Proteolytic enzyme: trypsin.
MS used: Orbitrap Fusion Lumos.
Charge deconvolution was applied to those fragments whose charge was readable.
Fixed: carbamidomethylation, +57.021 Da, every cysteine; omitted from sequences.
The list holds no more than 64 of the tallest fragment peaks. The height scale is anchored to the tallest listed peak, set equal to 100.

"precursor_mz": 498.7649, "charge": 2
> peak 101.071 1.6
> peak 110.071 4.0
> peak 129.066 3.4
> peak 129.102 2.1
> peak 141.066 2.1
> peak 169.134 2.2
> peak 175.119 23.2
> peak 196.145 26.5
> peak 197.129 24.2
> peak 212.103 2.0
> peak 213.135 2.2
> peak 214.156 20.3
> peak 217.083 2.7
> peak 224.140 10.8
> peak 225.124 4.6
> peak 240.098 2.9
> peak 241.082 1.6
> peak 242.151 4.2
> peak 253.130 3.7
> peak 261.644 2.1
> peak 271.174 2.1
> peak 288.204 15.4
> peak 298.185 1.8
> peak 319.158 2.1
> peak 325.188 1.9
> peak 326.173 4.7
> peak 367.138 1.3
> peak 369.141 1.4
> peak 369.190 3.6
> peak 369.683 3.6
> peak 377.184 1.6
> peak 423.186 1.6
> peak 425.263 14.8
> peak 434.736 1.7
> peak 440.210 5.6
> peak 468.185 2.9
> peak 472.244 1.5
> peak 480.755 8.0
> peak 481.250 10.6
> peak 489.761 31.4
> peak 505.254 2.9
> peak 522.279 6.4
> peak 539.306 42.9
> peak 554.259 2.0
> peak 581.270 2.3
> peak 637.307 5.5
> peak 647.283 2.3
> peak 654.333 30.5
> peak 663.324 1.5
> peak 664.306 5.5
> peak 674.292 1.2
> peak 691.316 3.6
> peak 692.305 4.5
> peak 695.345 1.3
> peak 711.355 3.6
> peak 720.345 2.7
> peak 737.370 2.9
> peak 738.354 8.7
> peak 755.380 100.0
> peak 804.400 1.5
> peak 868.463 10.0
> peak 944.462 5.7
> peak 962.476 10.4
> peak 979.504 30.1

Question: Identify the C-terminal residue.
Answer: Arginine, symbol R.

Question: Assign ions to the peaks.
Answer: 175.119 = y1, 288.204 = y2, 425.263 = y3, 539.306 = y4, 654.333 = y5, 755.380 = y6, 868.463 = y7, 434.736 = y7++, 242.151 = b2, 271.174 = y2-NH3, 522.279 = y4-NH3, 261.644 = y4-NH3++, 637.307 = y5-NH3, 319.158 = y5-NH3++, 737.370 = y6-H2O, 738.354 = y6-NH3, 369.190 = y6-H2O++, 369.683 = y6-NH3++, 224.140 = b2-H2O, 225.124 = b2-NH3, 325.188 = b3-H2O, 326.173 = b3-NH3, 440.210 = b4-H2O, 554.259 = b5-H2O, 691.316 = b6-H2O, 692.305 = b6-NH3, 804.400 = b7-H2O, 101.071 = a1, 214.156 = a2, 489.761 = precursor-H2O++, 217.083 = int TD, 367.138 = int DNH, 468.185 = int TDNH, 110.071 = Imm-H

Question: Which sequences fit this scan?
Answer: QLTDNHIR
Conf.: 99%

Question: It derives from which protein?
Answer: Unconventional myosin-VIIa (MYO7A, Q13402, Homo sapiens), residues 1820 to 1827 (other genes whose proteins hold it: 1).